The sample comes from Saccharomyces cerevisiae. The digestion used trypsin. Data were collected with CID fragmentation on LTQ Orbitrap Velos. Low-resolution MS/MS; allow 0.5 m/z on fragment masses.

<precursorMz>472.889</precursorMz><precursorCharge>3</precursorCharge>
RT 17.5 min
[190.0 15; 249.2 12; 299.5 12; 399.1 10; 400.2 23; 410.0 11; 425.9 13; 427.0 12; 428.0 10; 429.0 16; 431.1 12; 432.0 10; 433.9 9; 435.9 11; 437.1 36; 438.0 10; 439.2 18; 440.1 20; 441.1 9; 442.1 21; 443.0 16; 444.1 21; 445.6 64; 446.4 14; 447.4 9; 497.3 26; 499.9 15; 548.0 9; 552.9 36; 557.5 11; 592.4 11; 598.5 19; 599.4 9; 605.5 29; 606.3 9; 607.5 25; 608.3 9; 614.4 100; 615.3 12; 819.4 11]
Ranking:
1. [+42.0106]-M[+15.9949]NDDRETPPKR: 99%
Molecular formula: C56H93N19O22S
Calculated mass: 1415.6463 Da
Explained intensity: 35%
Bond coverage: 6 of 10
Protein match: Phospholipid-transporting ATPase DRS2 (DRS2, P39524)
Protein positions: 1-11
Species: Saccharomyces cerevisiae
Marked peaks:
[190.0 15 [b1]; 249.2 12 [y4++]; 299.5 12 [y5++]; 399.1 10 [unassigned]; 400.2 23 [y3]; 410.0 11 [b6++ or y10+++]; 425.9 13 [unassigned]; 427.0 12 [unassigned]; 428.0 10 [unassigned]; 429.0 16 [unassigned]; 431.1 12 [unassigned]; 432.0 10 [unassigned]; 433.9 9 [unassigned]; 435.9 11 [unassigned]; 437.1 36 [unassigned]; 438.0 10 [unassigned]; 439.2 18 [unassigned]; 440.1 20 [unassigned]; 441.1 9 [unassigned]; 442.1 21 [y7++]; 443.0 16 [unassigned]; 444.1 21 [unassigned]; 445.6 64 [unassigned]; 446.4 14 [unassigned]; 447.4 9 [unassigned]; 497.3 26 [y4]; 499.9 15 [y8++]; 548.0 9 [unassigned]; 552.9 36 [unassigned]; 557.5 11 [y9++ or b9++]; 592.4 11 [unassigned]; 598.5 19 [unassigned]; 599.4 9 [unassigned]; 605.5 29 [unassigned]; 606.3 9 [unassigned]; 607.5 25 [unassigned]; 608.3 9 [unassigned]; 614.4 100 [y10++]; 615.3 12 [unassigned]; 819.4 11 [b6]]